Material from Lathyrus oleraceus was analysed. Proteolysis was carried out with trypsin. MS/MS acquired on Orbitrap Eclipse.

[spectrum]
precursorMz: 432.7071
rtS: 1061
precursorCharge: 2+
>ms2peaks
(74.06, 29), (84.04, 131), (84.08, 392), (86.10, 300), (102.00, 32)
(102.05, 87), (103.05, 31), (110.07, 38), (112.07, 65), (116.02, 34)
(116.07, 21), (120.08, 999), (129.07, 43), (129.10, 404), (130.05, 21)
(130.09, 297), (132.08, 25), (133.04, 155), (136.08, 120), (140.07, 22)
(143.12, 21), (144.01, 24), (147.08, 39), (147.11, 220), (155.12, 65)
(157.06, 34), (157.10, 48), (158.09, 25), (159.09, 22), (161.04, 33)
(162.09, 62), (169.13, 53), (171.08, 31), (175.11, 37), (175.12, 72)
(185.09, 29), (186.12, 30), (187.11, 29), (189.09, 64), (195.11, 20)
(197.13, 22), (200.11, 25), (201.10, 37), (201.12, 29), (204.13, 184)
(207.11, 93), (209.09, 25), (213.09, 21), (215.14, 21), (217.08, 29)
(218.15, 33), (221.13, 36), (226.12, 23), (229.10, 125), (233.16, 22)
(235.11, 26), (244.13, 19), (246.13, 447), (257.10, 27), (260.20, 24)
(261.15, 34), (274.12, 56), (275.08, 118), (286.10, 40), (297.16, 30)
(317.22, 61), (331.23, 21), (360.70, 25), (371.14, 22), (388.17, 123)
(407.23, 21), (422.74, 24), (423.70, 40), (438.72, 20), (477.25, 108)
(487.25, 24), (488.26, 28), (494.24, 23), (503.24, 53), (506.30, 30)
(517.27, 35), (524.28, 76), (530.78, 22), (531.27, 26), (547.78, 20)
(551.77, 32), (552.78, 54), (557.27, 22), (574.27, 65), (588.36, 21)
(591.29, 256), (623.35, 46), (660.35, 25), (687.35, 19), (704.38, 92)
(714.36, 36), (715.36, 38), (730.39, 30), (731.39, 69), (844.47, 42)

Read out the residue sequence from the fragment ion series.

Taking the precursor at m/z 432.7071 with its charge of 2+, we get a neutral mass of 863.400 Da.

The y-ion series, read from the C-terminus, with a start of 19.018 (water plus a proton):
y1 147.11: +128.09 = K
y2 204.13: +57.02 = G
y3 317.22: +113.09 = L/I
y4 477.25: +160.03 = C(+57.02)
y5 591.29: +114.04 = N
y6 704.38: +113.09 = L/I
Subtract the last y ion from the whole peptide (MH+): 160.03 = C(+57.02)

b series, reading in from the N-terminus, initial value a proton (1.007):
b2 274.12: +273.11 = maybe C(+57.02) + L/I, or S + W; order not shown
b3 388.17: +114.05 = N

For the matched peptide, C[+57.0215]LNC[+57.0215]LGK, the calculated mass is 863.399 Da. Caveat: nothing in these steps tells L from I.

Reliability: secure, 99%
Fragment annotation: [(246.13, "a2"), (129.10, "y1-H2O"), (84.08, "immonium K-NH3"), (86.10, "immonium L/I"), (130.09, "y1-NH3"), (591.29, "y5"), (147.11, "y1"), (204.13, "y2"), (133.04, "a1"), (388.17, "b3"), (477.25, "y4"), (704.38, "y6"), (574.27, "y5-NH3"), (317.22, "y3"), (274.12, "b2"), (423.70, "p-H2O^2+"), (186.12, "y2-H2O"), (187.11, "y2-NH3"), (371.14, "b3-NH3"), (687.35, "y6-NH3")]